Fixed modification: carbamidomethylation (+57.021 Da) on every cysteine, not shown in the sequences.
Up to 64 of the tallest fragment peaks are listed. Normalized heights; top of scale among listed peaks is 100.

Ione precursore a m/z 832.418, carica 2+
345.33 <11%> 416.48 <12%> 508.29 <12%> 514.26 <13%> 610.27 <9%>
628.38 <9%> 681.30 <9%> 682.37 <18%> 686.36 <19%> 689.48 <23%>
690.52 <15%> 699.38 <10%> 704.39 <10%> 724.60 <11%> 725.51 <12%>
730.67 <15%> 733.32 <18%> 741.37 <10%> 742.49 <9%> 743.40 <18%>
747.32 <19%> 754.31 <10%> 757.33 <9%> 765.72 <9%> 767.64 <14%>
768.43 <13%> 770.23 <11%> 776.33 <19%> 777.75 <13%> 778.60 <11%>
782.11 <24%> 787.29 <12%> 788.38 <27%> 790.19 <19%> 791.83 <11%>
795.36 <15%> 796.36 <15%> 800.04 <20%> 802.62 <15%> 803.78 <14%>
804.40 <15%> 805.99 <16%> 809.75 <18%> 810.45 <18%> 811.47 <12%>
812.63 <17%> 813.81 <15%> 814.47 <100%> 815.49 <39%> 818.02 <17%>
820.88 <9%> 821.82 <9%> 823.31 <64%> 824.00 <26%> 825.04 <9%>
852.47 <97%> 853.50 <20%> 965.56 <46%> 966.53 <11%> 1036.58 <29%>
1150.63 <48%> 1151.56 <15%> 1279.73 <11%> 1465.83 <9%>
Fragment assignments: y3 +VAR (345.33) | y6 +CLA (689.48) | y7 +Y (852.47) | y8 +I (965.56) | y9 +A (1036.58) | y10 +N (1150.63) | y11 +E (1279.73) | y12 +W (1465.83) | y13^2 +P (782.11) | b4 (514.26) | b5 +N (628.38) | b6 +A (699.38) | b5-H2O (610.27) | b6-H2O (681.30) | b6-NH3 (682.37) | b7-NH3 (795.36) | prec-H2O^2 (823.31) | y7 isotope (853.50) | y8 isotope (966.53) | y10 isotope (1151.56)
Best hit: TPWENAIYCLAVAR (prob. 99%)
Calculated mass: 1662.8188 Da; Backbone bonds with an ion: 9 of 13; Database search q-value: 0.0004

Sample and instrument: Synthetic tryptic peptide pools, 1 h LC gradient, Orbitrap Fusion Lumos, DDA with HCD, ion trap CID, ETD fragmentation methods. Sample details: run type: standard; material: synthetic tryptic peptide pool. Peptide fragmentation: CID. Fragment tolerance: 0.5 m/z. These are synthetic peptides, not a digest.